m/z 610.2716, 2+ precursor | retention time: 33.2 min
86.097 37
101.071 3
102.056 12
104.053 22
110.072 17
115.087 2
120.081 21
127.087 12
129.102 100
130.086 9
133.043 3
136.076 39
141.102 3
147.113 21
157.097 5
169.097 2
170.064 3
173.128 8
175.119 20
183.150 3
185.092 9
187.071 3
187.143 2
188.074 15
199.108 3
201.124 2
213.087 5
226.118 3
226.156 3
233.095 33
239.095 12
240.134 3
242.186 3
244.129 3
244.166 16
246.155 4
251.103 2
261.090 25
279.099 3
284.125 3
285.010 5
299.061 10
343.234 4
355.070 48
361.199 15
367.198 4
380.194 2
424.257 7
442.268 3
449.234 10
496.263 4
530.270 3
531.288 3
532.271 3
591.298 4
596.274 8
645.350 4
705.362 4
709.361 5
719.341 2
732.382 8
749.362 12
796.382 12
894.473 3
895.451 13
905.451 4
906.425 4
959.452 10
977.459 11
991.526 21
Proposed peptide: MEYSIM[+15.9949]SNTK (prob. 99%)
Chemical formula: C50H82N12O19S2
Monoisotopic mass: 1218.5261 Da
Precursor mass error: +2.1 ppm
Bonds covered: 6 of 9
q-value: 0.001
Source protein: Cytochrome c oxidase subunit 2 (COX2, A0A1P8NLX1)
Precursor neutral mass: 1218.529 Da
Order not shown by the fragments: M1-E2, S7-T9
What each peak is:
147.113 y1
449.234 y4
596.274 y5
709.361 y6
796.382 y7
959.452 y8
261.090 b2
129.102 y1-H2O
130.086 y1-NH3
532.271 y5-CH4SO
895.451 y8-CH4SO
233.095 a2
86.097 Imm-L/I
102.056 Imm-E
104.053 Imm-M
136.076 Imm-Y

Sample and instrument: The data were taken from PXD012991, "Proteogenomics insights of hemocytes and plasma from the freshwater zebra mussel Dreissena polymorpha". Taxon: Dreissena polymorpha. The proteins had been digested by trypsin. Instrument: Q Exactive.